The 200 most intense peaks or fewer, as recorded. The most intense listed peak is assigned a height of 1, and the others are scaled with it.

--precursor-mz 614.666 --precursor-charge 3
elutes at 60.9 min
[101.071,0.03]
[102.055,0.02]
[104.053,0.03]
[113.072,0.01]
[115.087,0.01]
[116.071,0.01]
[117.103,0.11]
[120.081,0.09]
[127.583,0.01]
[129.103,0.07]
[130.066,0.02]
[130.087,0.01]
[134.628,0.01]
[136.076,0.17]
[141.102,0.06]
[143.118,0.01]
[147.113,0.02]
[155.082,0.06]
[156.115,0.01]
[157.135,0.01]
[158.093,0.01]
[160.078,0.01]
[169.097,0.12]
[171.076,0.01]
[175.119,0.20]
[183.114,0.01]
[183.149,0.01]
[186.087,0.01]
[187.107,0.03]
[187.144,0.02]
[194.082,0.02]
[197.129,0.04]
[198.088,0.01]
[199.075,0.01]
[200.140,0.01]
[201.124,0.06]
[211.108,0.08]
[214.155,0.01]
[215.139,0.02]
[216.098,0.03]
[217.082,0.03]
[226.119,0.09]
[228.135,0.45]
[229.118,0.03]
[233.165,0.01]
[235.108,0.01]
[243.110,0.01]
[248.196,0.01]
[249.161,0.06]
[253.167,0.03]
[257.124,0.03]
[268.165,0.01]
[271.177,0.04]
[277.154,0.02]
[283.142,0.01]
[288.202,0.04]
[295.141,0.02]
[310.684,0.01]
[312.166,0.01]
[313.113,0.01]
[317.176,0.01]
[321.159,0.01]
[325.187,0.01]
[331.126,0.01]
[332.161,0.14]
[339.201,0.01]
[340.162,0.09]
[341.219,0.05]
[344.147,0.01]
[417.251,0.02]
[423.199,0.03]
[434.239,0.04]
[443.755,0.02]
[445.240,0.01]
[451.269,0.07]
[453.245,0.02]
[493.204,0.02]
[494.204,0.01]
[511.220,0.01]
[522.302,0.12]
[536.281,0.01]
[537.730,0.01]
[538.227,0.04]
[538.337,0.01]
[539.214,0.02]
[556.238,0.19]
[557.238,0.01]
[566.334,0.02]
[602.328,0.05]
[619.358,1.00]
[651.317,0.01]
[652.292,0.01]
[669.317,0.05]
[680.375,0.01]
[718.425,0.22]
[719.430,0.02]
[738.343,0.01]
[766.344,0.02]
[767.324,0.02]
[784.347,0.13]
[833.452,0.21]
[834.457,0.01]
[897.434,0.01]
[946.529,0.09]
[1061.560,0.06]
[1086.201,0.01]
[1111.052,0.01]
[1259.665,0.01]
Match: VQLPGANTDLDVPAYIR (secure, 99%)
PTMs: none
Formula: C82H132N22O26
Calculated mass: 1840.9683 Da
Backbone bonds with an ion: 13 of 16
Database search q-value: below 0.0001
Order not fixed by the main ion series: V1-Q2, P4-A6
Interpreted peaks:
ion	m/z
imm(Q)	101.071
imm(Y)	136.076
internal-PA-CO	141.102
internal-PG	155.082
y1-NH3	158.093
internal-PA	169.097
y1	175.119
internal-AN	186.087
internal-VP	197.129
internal-NT-H2O	198.088
a2	200.140
internal-DL-CO	201.124
b2-NH3	211.108
internal-NT	216.098
internal-TD	217.082
internal-PGA	226.119
b2	228.135
internal-DL	229.118
internal-AY	235.108
internal-GAN	243.110
internal-YI-CO	249.161
internal-LPG	268.165
y2-NH3	271.177
internal-YI	277.154
y2	288.202
internal-NTD-H2O	313.113
internal-NTD	331.126
internal-PAY	332.161
internal-QLP	339.201
internal-PGAN	340.162
b3	341.219
internal-DLD	344.147
y3-NH3	434.239
y3	451.269
y4	522.302
a6	538.337
internal-PGANTD	556.238
internal-PGANTD isotope	557.238
b6	566.334
y5-NH3	602.328
y5	619.358
b7	680.375
y6	718.425
y6 isotope	719.430
y7	833.452
y7 isotope	834.457
y8	946.529
y9	1061.560

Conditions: Sample conditions: material: cell pellet. Peptides were produced with trypsin as the protease. What were the spectra measured on? Q Exactive.